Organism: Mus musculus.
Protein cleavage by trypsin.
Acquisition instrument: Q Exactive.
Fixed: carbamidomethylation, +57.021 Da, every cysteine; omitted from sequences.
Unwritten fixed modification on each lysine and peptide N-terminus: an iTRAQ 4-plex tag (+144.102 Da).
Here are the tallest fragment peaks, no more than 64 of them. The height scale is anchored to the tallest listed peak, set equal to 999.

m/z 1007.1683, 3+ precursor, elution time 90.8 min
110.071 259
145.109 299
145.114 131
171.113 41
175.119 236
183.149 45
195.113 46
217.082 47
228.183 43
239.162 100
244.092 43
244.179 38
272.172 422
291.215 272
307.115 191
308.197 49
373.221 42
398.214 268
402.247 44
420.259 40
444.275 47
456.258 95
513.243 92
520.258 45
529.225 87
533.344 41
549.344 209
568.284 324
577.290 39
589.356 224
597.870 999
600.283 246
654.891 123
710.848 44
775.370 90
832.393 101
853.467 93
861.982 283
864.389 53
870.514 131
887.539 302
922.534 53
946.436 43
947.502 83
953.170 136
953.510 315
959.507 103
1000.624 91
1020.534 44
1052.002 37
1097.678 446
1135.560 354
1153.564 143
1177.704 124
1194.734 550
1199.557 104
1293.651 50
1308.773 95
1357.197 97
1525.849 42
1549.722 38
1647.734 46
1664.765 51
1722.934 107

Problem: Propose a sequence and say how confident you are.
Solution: VEM[Oxidation]PRQNS[Phospho]DPTSENPPLPTRIEK - 99%

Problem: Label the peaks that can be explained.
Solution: 291.22 y1 | 420.26 y2 | 533.34 y3 | 887.54 y6 | 444.28 y6++ | 1000.62 y7 | 1097.68 y8 | 549.34 y8++ | 1194.73 y9 | 597.87 y9++ | 1308.77 y10 | 654.89 y10++ | 1722.93 y14 | 861.98 y14++ | 244.18 b1 | 373.22 b2 | 520.26 b3 | 402.25 y2-H2O | 870.51 y6-NH3 | 1177.70 y9-NH3 | 589.36 y9-NH3++ | 853.47 y14-NH3++ | 456.26 b3-CH4SO | 1199.56 b9-H3PO4 | 600.28 b9-H3PO4++ | 864.39 b14-H3PO4++ | 195.11 int. PP | 217.08 int. SE | 244.09 int. EN | 308.20 int. PPL | 529.23 int. PTSEN | 145.11 tag ion